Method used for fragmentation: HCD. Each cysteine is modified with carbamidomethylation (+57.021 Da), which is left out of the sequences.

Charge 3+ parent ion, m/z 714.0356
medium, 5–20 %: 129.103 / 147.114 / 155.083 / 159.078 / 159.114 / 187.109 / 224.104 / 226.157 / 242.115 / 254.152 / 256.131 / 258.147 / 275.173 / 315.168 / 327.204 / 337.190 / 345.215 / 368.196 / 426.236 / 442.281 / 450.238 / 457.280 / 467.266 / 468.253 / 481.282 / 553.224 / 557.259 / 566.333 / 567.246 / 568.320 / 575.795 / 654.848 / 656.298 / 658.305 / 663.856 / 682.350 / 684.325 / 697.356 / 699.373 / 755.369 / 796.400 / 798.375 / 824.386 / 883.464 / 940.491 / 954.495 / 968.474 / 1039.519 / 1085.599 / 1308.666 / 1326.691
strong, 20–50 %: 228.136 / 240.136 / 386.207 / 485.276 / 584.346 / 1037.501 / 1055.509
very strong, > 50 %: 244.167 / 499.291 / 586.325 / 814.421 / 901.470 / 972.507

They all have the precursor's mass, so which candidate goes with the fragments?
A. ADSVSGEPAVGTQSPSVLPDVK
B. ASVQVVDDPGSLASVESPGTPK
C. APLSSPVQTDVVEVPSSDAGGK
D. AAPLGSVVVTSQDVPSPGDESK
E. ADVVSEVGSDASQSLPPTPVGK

Best fit: B
b and y ions matched: 3 for A, 18 for B, 1 for C, 2 for D and 1 for E.

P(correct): 0.99
Explained peaks: 129.10 (y1-H2O); 147.11 (y1); 155.08 (int PG); 159.08 (b2); 159.11 (int SV-CO); 187.11 (int SV); 224.10 (int PGS-H2O); 226.16 (y2-H2O); 228.14 (int VQ); 240.14 (b3-H2O); 242.12 (int PGS); 244.17 (y2); 256.13 (int PGT); 258.15 (b3); 315.17 (int SVQ); 327.20 (y3-H2O); 345.22 (y3); 368.20 (b4-H2O); 386.21 (b4); 426.24 (int PGSLA); 457.28 (a5); 467.27 (b5-H2O); 468.25 (b5-NH3); 481.28 (y5-H2O); 485.28 (b5); 499.29 (y5); 566.33 (b6-H2O); 584.35 (b6); 586.33 (y6); 654.85 (y14-H2O^2); 663.86 (y14^2); 682.35 (b7-NH3); 697.36 (y7-H2O); 699.37 (b7); 883.46 (y9-H2O); 901.47 (y9); 954.50 (y10-H2O); 968.47 (b10); 972.51 (y10); 1037.50 (b11-H2O); 1055.51 (b11); 1085.60 (y11); 1326.69 (y14)